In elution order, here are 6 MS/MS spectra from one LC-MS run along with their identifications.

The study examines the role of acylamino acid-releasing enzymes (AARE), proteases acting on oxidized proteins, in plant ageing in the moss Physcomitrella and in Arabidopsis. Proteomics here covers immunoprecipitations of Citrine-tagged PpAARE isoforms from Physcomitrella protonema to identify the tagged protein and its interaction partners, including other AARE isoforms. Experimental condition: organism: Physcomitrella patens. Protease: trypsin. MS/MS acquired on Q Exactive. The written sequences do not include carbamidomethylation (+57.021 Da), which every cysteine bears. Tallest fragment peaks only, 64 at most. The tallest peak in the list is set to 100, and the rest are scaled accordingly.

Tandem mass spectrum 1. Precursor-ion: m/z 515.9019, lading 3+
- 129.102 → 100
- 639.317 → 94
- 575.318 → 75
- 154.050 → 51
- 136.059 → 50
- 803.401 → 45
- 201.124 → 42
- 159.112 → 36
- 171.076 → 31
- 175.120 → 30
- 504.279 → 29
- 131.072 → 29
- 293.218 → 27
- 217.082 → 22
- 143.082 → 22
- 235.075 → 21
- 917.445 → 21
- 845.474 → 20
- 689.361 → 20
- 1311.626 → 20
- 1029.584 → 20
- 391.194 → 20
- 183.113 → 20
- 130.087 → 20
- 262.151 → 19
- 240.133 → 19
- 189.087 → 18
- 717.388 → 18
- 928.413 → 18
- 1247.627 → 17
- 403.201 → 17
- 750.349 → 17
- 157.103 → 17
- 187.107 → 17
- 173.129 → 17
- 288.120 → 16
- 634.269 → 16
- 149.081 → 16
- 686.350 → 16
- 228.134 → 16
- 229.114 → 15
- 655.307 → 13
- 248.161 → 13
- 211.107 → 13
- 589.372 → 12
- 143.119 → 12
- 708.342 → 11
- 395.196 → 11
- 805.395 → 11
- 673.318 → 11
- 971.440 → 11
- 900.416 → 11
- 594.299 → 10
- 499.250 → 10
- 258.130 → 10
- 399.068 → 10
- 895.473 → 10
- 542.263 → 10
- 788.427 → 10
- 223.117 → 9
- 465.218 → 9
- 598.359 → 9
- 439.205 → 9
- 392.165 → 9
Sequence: SM[Oxidation]SEAEKQPFM[Oxidation]TK - 99%
Molecular formula: C64H104N16O24S2 | Calculated mass: 1544.6851 Da | Cleavages seen: 6 of 12 | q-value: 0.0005
Peak assignments: 129.102 y1-H2O | 130.087 y1-NH3 | 171.076 b2-CH4SO | 235.075 b2 | 248.161 y2 | 395.196 y3 | 542.263 y4 | 639.317 y5 | 750.349 y6-NH3 | 895.473 y7 | 1247.627 y11-CH4SO | 1311.626 y11
Likely co-fragmented peptide: LNNNALESR (2+), giving 175.120 y1 | 228.134 b2 | 262.151 y2 | 391.194 y3 | 504.279 y4 | 575.318 y5 | 689.361 y6 | 803.401 y7 | 917.445 y8

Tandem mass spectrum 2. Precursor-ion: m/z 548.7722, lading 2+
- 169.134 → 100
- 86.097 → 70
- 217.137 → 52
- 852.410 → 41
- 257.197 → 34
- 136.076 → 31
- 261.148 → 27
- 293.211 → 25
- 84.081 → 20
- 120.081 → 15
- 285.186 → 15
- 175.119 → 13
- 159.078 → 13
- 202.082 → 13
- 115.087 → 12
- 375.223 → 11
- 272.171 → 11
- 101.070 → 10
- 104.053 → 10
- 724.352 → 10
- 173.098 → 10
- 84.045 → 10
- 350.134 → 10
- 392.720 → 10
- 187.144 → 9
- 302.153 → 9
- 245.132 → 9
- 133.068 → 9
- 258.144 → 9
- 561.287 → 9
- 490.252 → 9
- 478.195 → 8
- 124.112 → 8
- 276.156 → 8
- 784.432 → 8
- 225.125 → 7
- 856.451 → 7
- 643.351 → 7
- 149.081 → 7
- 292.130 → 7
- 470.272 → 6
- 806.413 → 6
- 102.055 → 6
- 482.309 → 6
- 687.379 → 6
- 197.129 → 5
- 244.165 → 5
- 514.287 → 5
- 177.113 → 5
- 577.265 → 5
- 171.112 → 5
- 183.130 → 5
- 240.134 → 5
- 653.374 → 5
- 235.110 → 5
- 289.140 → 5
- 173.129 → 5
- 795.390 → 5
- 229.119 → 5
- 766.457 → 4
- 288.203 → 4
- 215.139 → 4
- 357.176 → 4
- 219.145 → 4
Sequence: LMGAYADVEK - 99%
Molecular formula: C48H77N11O16S | Calculated mass: 1095.5270 Da | Cleavages seen: 7 of 9 | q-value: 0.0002
Peak assignments: 84.045 imm E-H2O | 84.081 imm K-NH3 | 86.097 imm L/I | 102.055 imm E | 104.053 imm M | 136.076 imm Y | 217.137 a2 | 245.132 b2 | 258.144 y2-H2O | 276.156 y2 | 292.130 GAY internal | 302.153 b3 | 350.134 YAD internal | 375.223 y3 | 490.252 y4 | 561.287 y5 | 724.352 y6 | 795.390 y7 | 852.410 y8

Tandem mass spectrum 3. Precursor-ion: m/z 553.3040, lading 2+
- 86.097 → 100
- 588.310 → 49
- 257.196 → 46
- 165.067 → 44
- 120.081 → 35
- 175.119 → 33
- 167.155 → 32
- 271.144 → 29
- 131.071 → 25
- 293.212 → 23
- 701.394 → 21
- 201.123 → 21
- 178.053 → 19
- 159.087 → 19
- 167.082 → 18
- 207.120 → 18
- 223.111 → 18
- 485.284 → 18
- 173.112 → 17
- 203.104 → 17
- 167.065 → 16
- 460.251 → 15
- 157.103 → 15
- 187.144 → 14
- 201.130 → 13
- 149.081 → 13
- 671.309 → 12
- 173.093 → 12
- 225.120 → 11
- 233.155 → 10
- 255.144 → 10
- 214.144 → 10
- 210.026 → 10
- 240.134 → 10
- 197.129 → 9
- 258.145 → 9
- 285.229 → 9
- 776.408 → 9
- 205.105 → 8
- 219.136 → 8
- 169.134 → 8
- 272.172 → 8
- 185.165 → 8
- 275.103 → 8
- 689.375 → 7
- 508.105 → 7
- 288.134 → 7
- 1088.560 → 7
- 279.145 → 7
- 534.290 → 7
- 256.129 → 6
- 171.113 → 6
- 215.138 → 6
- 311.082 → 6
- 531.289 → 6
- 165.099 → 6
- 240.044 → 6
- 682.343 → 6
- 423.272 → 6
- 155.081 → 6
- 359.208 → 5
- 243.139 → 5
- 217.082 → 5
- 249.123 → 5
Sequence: VGTFLGASTPR - 99%
Molecular formula: C49H80N14O15 | Calculated mass: 1104.5928 Da | Cleavages seen: 7 of 10 | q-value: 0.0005
Peak assignments: 86.097 imm L/I | 120.081 imm F | 175.119 y1 | 240.134 b3-H2O | 255.144 y2-NH3 | 258.145 b3 | 272.172 y2 | 460.251 y4 | 531.289 y5 | 588.310 y6 | 701.394 y7

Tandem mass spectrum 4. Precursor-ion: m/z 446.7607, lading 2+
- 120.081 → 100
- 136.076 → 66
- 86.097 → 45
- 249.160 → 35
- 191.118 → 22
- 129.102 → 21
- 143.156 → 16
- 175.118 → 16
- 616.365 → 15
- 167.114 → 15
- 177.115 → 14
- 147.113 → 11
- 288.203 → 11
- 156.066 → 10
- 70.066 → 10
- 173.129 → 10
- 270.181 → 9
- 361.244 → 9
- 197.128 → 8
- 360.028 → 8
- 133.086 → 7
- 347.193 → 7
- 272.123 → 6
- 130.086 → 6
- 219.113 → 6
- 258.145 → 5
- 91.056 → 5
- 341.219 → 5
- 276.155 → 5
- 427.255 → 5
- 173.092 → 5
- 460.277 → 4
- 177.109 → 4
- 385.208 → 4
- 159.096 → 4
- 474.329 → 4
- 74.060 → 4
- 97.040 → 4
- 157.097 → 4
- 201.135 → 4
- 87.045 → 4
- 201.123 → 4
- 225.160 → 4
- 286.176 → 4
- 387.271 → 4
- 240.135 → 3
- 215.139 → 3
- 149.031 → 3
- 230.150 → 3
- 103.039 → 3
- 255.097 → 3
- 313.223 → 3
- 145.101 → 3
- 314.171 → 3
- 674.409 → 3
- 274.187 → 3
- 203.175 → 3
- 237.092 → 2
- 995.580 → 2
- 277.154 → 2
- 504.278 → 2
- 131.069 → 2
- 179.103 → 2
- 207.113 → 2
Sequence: YLGVLAEK - 99%
Molecular formula: C42H69N9O12 | Calculated mass: 891.5066 Da | Cleavages seen: 5 of 7 | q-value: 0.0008
Peak assignments: 86.097 imm L/I | 129.102 y1-H2O | 130.086 y1-NH3 | 136.076 imm Y | 147.113 y1 | 249.160 a2 | 258.145 y2-H2O | 270.181 LGV internal | 276.155 y2 | 277.154 b2 | 314.171 LAE internal | 341.219 GVLA internal | 347.193 y3 | 460.277 y4 | 616.365 y6

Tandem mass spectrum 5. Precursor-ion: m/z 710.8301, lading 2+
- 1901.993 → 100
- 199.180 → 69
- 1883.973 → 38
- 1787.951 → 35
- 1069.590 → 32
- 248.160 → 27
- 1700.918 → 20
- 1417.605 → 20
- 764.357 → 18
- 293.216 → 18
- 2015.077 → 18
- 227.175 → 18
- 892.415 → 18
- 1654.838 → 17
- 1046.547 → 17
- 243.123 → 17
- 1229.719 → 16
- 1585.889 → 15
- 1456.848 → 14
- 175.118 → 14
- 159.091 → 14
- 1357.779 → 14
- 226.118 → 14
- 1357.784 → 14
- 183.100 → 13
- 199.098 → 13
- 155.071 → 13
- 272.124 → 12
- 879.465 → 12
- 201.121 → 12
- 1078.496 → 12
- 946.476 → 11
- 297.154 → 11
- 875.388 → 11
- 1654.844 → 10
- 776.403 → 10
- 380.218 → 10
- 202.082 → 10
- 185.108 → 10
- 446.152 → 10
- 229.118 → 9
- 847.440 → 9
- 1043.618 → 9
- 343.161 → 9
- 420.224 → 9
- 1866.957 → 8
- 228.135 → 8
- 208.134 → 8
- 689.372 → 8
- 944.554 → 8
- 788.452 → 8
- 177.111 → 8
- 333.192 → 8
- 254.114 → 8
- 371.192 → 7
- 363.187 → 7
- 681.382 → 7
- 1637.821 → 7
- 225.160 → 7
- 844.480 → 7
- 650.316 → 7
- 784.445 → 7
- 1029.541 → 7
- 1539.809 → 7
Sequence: LDNWQNTESWK - 90%
Molecular formula: C63H89N17O21 | Calculated mass: 1419.6419 Da | Cleavages seen: 7 of 10 | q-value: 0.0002
Peak assignments: 159.091 imm W | 201.121 a2 | 229.118 b2 | 333.192 y2 | 343.161 b3 | 420.224 y3 | 650.316 y5 | 764.357 y6 | 875.388 y7-NH3 | 892.415 y7 | 1078.496 y8

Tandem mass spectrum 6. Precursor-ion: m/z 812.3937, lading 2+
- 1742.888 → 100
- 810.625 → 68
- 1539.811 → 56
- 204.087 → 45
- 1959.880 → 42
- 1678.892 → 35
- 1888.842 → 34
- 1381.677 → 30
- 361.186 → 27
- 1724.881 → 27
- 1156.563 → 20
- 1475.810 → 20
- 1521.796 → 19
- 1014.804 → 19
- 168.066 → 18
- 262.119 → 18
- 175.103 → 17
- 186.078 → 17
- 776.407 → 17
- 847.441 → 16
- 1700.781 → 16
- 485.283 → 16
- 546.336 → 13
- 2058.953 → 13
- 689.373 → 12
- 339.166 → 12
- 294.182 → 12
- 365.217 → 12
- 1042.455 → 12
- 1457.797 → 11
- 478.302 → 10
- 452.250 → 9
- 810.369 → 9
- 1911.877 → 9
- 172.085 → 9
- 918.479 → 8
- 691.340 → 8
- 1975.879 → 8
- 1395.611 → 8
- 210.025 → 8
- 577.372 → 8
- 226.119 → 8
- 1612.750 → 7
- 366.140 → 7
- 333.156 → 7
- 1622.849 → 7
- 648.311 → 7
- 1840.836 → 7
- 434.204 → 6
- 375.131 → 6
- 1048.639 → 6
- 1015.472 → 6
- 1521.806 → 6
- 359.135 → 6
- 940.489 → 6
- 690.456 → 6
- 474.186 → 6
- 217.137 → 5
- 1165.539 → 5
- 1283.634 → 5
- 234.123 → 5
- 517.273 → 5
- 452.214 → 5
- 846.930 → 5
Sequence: NGAPQSEYFLVENR - 90%
Molecular formula: C71H106N20O24 | Calculated mass: 1622.7689 Da | Cleavages seen: 4 of 13 | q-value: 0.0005
Peak assignments: 517.273 y4 | 691.340 y11 2+ | 940.489 y7 | 1156.563 y9 | 1381.677 y11